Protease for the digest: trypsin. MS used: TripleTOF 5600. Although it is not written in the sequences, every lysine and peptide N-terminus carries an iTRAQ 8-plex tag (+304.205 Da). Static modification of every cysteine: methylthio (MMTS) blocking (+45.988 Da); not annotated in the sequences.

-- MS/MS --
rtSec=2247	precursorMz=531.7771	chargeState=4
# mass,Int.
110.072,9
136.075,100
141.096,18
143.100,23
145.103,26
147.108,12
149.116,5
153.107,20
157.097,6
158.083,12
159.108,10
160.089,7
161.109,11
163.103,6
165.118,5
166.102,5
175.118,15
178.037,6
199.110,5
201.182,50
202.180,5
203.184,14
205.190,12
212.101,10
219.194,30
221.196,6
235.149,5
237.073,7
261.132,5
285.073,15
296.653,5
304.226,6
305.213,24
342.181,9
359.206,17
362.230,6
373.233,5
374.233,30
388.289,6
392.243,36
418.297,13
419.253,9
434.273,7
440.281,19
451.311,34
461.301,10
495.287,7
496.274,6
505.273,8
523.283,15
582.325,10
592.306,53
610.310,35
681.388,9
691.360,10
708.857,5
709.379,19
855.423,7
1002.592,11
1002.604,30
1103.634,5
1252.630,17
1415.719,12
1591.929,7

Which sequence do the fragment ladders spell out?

The precursor m/z of 531.7771 at charge 4+ translates to a neutral mass of 2123.079 Da.

Reading the y ions from the C-terminus, with water plus a proton (19.018) as the start:
y1 175.118: +156.100 = R
y3 359.206: +184.088 = perhaps P + S (order unknown)
y(n) 1002.604: +643.398 = unidentified residues
y(n) 1103.634: +101.030 = T
y(n) 1252.630: +148.996 = C(+45.99)
Last y ion to whole peptide (MH+): 871.46 = unidentified residues

b series | from N-terminus | start H+ (1.007):
b1 392.243: +391.236 = S with the terminal +304.21
b2 523.283: +131.040 = M
b3 610.310: +87.027 = S
b4 709.379: +99.069 = V

Between the cleavages of b 709.379 and y 1252.630, by the precursor mass: 163.08 = Y

These steps get as far as SMSVYCT[gap 643.398][gap 184.088]R, leaving the gaps open.

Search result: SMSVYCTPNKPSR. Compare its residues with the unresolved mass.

Gap 643.398 -> PNK(itraq8) (643.396)
Gap 184.088 -> PS (184.085)
Total: 2123.079 Da calculated, 2123.079 Da from the precursor.

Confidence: 99%
Fragment matches: imm(Y) (136.075); y1 (175.118); internal-PN (212.101); tag ion (305.213); y3-NH3 (342.181); y3 (359.206); b1 (392.243); a2 (495.287); b2-H2O (505.273); b2 (523.283); a3 (582.325); b3-H2O (592.306); b3 (610.310); a4 (681.388); b4 (709.379); y6 (1002.604); y7 (1103.634); y8 (1252.630); y9 (1415.719)